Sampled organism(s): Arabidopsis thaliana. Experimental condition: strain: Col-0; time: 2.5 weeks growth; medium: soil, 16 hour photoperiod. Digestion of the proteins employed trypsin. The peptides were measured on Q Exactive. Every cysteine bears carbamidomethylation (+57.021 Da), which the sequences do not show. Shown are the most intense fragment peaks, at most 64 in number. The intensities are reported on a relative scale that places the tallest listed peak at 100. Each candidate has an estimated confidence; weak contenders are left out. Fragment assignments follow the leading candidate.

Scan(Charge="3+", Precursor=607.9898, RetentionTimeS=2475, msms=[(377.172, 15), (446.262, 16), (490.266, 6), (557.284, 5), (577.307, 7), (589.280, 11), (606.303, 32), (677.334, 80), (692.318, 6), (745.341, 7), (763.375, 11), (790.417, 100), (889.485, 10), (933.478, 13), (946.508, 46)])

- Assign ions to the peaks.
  {"446.262": "y4", "606.303": "y5", "677.334": "y6", "790.417": "y7", "889.485": "y8", "946.508": "y9", "490.266": "b5", "577.307": "b6", "763.375": "b8", "933.478": "b10", "589.280": "y5-NH3", "745.341": "b8-H2O"}

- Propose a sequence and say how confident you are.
  AAYALSEGLGVIACIGEK 99%